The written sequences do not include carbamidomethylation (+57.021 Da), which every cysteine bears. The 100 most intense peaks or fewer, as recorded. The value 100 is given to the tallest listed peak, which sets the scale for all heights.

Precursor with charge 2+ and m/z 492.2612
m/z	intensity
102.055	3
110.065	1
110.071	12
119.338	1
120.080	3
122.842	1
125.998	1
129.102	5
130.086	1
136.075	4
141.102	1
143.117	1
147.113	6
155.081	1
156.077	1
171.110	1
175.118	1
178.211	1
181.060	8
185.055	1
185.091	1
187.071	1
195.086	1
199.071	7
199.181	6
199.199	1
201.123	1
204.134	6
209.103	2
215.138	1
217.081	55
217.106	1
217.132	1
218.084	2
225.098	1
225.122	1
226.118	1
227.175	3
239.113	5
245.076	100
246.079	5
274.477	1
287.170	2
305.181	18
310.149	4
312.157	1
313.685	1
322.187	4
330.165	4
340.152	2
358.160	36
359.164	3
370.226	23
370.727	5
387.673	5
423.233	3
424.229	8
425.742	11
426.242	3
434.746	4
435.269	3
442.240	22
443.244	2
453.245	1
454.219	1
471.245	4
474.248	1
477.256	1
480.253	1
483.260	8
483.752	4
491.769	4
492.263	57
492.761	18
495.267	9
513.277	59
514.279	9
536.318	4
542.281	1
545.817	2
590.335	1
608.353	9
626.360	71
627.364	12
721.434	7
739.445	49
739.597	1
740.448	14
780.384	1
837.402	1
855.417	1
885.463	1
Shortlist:
1. DELLAHTGK (99%)
Calculated monoisotopic mass: 982.5084 Da
Mass error: -0.5 ppm
Share of listed intensity explained: 91%
Backbone bonds with an ion: 8 of 8
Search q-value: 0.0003
Neutral mass: 982.508 Da
Peptide ends: one end was not made by the enzyme
Explained peaks: 245.076 = b2+, 626.360 = y6+, 513.277 = y5+, 492.263 = parent++, 217.081 = a2+, 739.445 = y7+, 358.160 = b3+, 370.226 = y7++, 442.240 = y4+, 305.181 = y3+, 492.761 = parent++ M+1, 740.448 = y7+ M+1, 627.364 = y6+ M+1, 110.071 = imm H, 425.742 = y8-H2O++, 495.267 = y5-H2O+, 514.279 = a5+, 608.353 = y6-H2O+, 483.260 = parent-H2O++, 424.229 = y4-H2O+, 721.434 = y7-H2O+, 147.113 = y1+, 204.134 = y2+, 199.181 = LL-CO internal, 246.079 = b2+ M+1, 370.727 = y7++ M+1, 129.102 = y1-H2O+, 239.113 = HT internal, 330.165 = a3+, 471.245 = b4+, 483.752 = parent-NH3++, 322.187 = LAH internal, 310.149 = AHT internal, 434.746 = y8++, 423.233 = LAHT internal, 426.242 = y8-H2O++ M+1, 359.164 = b3+ M+1, 435.269 = LLAH internal, 102.055 = imm E, 227.175 = LL internal, 209.103 = AH internal, 443.244 = a4+, 218.084 = a2+ M+1, 340.152 = b3-H2O+, 287.170 = y3-H2O+, 780.384 = b7+, 542.281 = b5+, 313.685 = y6++, 837.402 = b8+, 130.086 = y1-NH3+

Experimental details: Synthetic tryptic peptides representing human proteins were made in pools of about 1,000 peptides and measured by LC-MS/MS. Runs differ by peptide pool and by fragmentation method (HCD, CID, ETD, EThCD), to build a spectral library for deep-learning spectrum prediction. Recorded for this sample: run type: standard; material: synthetic tryptic peptide pool. Fragmentation by HCD; spectra measured on Orbitrap Fusion ETD. The sample consists of synthetic peptides.